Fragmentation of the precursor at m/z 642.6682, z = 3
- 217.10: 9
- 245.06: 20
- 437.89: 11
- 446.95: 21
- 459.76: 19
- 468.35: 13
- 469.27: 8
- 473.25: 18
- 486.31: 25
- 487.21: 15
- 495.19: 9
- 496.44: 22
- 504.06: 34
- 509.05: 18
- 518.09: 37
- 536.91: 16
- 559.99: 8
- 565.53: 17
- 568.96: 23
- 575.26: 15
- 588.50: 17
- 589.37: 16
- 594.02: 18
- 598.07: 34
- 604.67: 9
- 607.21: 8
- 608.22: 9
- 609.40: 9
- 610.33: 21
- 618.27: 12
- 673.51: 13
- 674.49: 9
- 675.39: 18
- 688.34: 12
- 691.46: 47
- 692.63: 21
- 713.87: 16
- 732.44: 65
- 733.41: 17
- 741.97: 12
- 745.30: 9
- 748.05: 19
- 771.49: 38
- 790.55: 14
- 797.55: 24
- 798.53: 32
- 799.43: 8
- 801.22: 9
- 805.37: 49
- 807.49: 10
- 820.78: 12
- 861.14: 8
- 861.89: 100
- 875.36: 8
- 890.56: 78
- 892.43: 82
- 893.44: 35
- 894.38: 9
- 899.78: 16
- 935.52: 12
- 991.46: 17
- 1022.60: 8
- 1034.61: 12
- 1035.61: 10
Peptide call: KSKFTVPFVC[Carbamidomethyl]GSRNLGE
Match confidence: almost certain, 99%
Other candidates: n/a
PTMs: carbamidomethylation on C10 | Formula: C85H136N24O25S | Share of listed intensity explained: 55% | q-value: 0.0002 | Source protein: Probable pyridoxal 5'-phosphate synthase subunit PDX1 (snz1, O14027) | Position in protein: 120-136 | Species: Schizosaccharomyces pombe
What each peak is: 588.50 = y5 | 675.39 = y6 | 732.44 = y7 | 892.43 = y8 | 446.95 = y8 2+ | 991.46 = y9 | 496.44 = y9 2+ | 618.27 = y11 2+ | 899.78 = y16 2+ | 691.46 = b6 | 935.52 = b8 | 468.35 = b8 2+ | 1034.61 = b9 | 518.09 = b9 2+ | 598.07 = b10 2+ | 748.05 = b13 2+ | 805.37 = b14 2+ | 861.89 = b15 2+ | 473.25 = b4-H2O | 673.51 = b6-H2O | 771.49 = b7-NH3 | 692.63 = b6 M+1 | 733.41 = y7 M+1 | 893.44 = y8 M+1 | 1035.61 = b9 M+1

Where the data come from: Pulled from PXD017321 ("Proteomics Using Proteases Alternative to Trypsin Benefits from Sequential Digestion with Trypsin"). Sample from Schizosaccharomyces pombe OY26. Sample conditions: strain: oy26; material: whole cell lysate; extract: in-gel digest with GluC. For digestion, Glu-C was used. Spectra were recorded on LTQ Orbitrap Elite using CID fragmentation. Expect fragment mass errors of up to 0.5 m/z.